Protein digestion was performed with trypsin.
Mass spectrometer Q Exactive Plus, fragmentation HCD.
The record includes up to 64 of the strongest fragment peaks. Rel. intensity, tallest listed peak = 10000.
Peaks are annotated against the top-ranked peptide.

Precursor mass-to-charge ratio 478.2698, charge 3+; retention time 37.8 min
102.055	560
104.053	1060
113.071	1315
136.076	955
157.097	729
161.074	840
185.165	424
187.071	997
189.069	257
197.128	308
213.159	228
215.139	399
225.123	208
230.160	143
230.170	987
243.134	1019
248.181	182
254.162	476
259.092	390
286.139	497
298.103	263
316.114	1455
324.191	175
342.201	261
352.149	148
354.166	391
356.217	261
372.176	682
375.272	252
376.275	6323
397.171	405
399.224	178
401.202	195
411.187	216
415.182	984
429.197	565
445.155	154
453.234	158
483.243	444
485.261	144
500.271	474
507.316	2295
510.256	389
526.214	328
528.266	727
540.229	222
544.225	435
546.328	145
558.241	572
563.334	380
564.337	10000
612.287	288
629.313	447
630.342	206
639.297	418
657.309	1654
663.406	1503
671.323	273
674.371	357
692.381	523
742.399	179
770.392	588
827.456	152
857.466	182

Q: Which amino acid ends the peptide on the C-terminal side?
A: K, that is, lysine.

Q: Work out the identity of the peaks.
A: imm. E (102.055); imm. M (104.053); b2 (157.097); GM-CO internal (161.074); IV-CO internal (185.165); GE internal (187.071); GM internal (189.069); IV internal (213.159); EI-CO internal (215.139); EI-H2O internal (225.123); intact tag (230.170); EI internal (243.134); y2(2+) (254.162); EE internal (259.092); b3 (286.139); GEE-H2O internal (298.103); GEE internal (316.114); EIV-H2O internal (324.191); EIV internal (342.201); EEI-H2O internal (354.166); IEI internal (356.217); EEI internal (372.176); y1 (376.275); b4-H2O (397.171); EIVG internal (399.224); b4 (415.182); GEEI internal (429.197); EIEI internal (485.261); a5 (500.271); y2 (507.316); b5-H2O (510.256); b5 (528.266); y3-H2O (546.328); y3 (564.337); a6 (629.313); y9-NH3(2+) (630.342); b6-H2O (639.297); b6 (657.309); y4 (663.406); a7 (742.399); b7 (770.392)

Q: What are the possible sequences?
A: VGEEIEIVGMK(tmt) - 0.99